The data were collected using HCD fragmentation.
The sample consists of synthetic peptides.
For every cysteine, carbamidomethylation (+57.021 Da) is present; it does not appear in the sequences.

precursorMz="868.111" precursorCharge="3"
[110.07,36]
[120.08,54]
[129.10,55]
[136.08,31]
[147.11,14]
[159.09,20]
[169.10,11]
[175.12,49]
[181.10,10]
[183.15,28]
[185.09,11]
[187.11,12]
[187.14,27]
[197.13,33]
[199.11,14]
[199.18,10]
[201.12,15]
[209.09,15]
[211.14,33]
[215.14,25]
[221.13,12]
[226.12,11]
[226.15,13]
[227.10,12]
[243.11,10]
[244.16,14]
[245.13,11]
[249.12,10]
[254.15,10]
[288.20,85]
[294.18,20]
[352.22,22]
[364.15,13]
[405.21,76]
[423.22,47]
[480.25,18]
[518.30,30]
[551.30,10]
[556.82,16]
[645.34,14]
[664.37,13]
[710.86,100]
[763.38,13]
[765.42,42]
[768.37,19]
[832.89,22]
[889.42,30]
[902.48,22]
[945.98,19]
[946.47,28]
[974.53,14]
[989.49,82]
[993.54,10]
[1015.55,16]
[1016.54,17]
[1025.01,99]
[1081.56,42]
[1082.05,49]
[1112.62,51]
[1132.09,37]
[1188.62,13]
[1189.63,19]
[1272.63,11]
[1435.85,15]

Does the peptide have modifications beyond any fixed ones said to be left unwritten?
None.

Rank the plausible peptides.
EPLTLASLLEDMPTRTAPGESAFR
Estimated confidence: firm
Runners-up: nothing close

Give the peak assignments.
120.08 = imm. F, 169.10 = internal-AP, 175.12 = y1, 183.15 = internal-PL-CO, 187.14 = internal-LT-CO, 197.13 = internal-LT-H2O, 199.11 = a2, 201.12 = internal-SL, 209.09 = b2-H2O, 211.14 = internal-PL, 215.14 = internal-LT, 226.12 = internal-APG, 227.10 = b2, 423.22 = b4-H2O, 480.25 = y4, 645.34 = y12 2+, 710.86 = y13 2+, 763.38 = y7, 768.37 = y14 2+, 832.89 = y15 2+, 889.42 = y16 2+, 945.98 = y17 2+, 989.49 = y18 2+, 1025.01 = y19 2+, 1081.56 = y20 2+, 1132.09 = y21 2+, 1188.62 = y22 2+, 1272.63 = y12-NH3

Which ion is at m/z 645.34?
What appears at m/z 645.34 is y12 2+, namely the last 12 residues (PTRTAPGESAFR), charge 2+.